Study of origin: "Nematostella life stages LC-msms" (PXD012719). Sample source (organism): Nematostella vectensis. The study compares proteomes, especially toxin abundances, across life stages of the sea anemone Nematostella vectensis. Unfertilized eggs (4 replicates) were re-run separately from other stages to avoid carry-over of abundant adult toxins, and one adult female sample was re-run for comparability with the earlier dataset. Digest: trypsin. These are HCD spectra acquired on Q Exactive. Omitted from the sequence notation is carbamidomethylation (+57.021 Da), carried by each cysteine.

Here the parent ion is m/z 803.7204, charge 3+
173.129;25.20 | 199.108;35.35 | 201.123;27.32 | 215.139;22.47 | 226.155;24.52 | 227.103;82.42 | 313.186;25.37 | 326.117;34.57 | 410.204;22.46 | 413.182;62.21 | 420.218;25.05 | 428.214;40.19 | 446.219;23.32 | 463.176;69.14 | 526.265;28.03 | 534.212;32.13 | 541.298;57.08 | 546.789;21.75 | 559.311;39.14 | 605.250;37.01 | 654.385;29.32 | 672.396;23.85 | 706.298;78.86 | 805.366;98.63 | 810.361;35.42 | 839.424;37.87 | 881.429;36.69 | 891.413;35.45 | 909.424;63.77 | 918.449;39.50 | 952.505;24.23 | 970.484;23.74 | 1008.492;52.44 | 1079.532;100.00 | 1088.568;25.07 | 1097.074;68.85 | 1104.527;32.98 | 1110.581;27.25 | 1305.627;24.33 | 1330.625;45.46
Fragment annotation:
y2: 326.117
y3: 463.176
y4: 534.212
y5: 605.250
y6: 706.298
y7: 805.366
y8: 918.449
y9: 1104.527
y11: 1330.625
b2: 199.108
b8: 810.361
b9: 909.424
b10: 1008.492
b11: 1079.532
b13: 1305.627
b9-H2O: 891.413
a9: 881.429
internal VT-CO: 173.129
internal VT: 201.123
internal PE: 227.103
internal PEW: 413.182
internal PEWI: 526.265
Sequence: TPHICGGSVVAPEWIVTAAHCF
ID confidence: 0.99
Chemical formula: C108H161N29O30S2 | Monoisotopic mass: 2408.1406 Da | Error: -0.5 ppm | Intensity explained: 66% | Organism: Nematostella vectensis | Order not fixed by the main ion series: T1-P2, H3-S8, P12-E13, C21-F22